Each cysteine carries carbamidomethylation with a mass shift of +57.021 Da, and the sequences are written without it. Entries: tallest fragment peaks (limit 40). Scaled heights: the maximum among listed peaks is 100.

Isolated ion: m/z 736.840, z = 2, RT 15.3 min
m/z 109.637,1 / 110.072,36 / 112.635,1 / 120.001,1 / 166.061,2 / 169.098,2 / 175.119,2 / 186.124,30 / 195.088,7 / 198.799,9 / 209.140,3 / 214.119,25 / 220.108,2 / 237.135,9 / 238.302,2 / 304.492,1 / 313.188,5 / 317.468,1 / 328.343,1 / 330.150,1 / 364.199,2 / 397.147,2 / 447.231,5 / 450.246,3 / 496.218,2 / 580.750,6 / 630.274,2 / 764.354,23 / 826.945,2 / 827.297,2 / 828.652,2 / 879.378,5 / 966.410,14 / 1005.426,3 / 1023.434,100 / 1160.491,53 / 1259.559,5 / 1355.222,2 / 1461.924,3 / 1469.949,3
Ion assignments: 175.119: y1, 447.231: y4, 764.354: y7, 879.378: y8, 966.410: y9, 1023.434: y10, 1160.491: y11, 580.750: y11(2+), 1259.559: y12, 214.119: b2, 313.188: b3, 450.246: b4, 1005.426: y10-H2O, 186.124: a2, 195.088: int. HG, 209.140: int. VH-CO, 237.135: int. VH, 397.147: int. HGSD, 110.072: imm. H
Best match: NVVHGSDSTESANR
Match confidence: high
Molecular formula: C57H93N21O25 | Theoretical neutral mass: 1471.6651 Da | Explained intensity: 89% | Bonds covered: 8 of 13 | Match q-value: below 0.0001 | From protein: Nucleoside diphosphate kinase (Smp_092750, A0A3Q0KJ78) | Protein positions: 106-119

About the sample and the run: Sample species: Schistosoma mansoni. Recorded for this sample: material: esophageal fragment; time: adult, 45 days after mouse infection. The sample was digested using trypsin.